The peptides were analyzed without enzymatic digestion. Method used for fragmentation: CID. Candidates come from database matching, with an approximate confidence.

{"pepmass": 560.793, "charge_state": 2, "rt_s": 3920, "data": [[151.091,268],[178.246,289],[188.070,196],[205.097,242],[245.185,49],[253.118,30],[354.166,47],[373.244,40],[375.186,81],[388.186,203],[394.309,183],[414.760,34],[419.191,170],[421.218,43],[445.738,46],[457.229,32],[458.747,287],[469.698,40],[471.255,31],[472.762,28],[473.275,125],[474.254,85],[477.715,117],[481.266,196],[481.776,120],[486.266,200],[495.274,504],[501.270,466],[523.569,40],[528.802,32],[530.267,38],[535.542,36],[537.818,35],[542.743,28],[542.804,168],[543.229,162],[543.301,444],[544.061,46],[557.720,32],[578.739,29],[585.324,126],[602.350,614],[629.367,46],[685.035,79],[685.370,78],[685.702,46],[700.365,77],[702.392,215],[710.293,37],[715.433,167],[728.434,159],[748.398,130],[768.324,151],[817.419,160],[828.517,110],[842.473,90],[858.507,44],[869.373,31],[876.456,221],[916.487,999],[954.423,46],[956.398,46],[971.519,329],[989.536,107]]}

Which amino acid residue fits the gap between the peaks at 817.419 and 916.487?
They sit 99.068 apart, and that matches valine (V) (residue mass 99.068).

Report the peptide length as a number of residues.
9 amino acid residues.

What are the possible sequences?
RYTPAIDVW (99%)

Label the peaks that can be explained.
205.097 is y1, 419.191 is y3, 700.365 is y6, 421.218 is b3, 702.392 is b6, 817.419 is b7, 916.487 is b8, 458.747 is b8²⁺, 685.370 is b6-NH3
Likely interfering peptide: EYLIKVNEI, 2+, precursor 560.82. Ions: 375.186 is y3, 474.254 is y4, 602.350 is y5, 715.433 is y6, 828.517 is y7